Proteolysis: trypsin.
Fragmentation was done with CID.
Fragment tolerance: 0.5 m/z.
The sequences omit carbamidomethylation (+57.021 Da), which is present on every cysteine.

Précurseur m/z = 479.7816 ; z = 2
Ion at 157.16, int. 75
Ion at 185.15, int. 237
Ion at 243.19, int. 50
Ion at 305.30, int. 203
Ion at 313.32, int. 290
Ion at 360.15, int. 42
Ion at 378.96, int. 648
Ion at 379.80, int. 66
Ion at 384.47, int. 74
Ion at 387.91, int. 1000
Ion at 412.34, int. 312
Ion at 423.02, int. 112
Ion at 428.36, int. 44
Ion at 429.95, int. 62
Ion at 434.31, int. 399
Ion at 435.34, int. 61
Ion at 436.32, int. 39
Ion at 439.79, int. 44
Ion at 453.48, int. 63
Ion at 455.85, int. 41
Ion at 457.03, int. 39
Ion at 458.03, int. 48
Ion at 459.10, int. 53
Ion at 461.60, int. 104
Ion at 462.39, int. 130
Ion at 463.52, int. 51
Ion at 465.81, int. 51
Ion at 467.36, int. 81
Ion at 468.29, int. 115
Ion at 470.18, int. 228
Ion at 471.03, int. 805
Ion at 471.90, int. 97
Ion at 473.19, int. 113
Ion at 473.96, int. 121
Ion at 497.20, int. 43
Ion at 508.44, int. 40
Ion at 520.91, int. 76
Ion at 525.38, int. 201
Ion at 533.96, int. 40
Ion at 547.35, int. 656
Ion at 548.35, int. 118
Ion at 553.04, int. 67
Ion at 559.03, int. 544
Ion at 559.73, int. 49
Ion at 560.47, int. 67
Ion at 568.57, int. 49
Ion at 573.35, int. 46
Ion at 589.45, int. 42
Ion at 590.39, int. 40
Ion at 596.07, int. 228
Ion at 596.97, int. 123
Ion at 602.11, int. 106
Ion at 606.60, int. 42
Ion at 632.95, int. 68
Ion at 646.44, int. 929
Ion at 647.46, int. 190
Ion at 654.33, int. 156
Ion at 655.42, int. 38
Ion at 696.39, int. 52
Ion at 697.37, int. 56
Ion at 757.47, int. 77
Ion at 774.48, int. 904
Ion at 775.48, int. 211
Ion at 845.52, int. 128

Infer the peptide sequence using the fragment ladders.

Taking the precursor at m/z 479.7816 with its charge of 2+, we get a neutral mass of 957.549 Da.

y series, read from the C-terminus, starting from water plus a proton (19.018):
y ion 305.30: +286.28 = a gap that this step does not resolve
y ion 434.31: +129.01 = E
y ion 547.35: +113.04 = L/I
y ion 646.44: +99.09 = V
y ion 774.48: +128.04 = K/Q
y ion 845.52: +71.04 = A
Spacing between the final y ion and MH+: 113.04 = L/I

Series: b; read from: N-terminus; start: a proton (1.007):
b2 185.15: +184.14 = perhaps A + L/I, or P + S (order unknown)
b3 313.32: +128.17 = K/Q
b4 412.34: +99.02 = V
b5 525.38: +113.04 = L/I
b6 654.33: +128.95 = E
Subtracting water and the last b ion from MH+: 286.22 = a gap that this step does not resolve

These singly charged ions give only part of the sequence: LA(K/Q)VLE[286.28 Da]. L is written for L/I.

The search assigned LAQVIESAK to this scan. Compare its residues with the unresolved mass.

286.28 Da is SAK, whose residues add up to 286.164.
Total: 957.549 Da calculated, 957.549 Da from the precursor.

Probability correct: 99%
Identified fragments:
387.91 y7++
646.44 y6
774.48 y7
471.03 p-H2O++
547.35 y5
378.96 y7-H2O++
434.31 y4
412.34 b4
313.32 b3
185.15 b2
775.48 y7 M+1
305.30 y3
525.38 b5
647.46 y6 M+1
654.33 b6
845.52 y8
548.35 y5 M+1
757.47 y7-NH3
157.16 a2
435.34 y4 M+1
508.44 b5-NH3
655.42 b6 M+1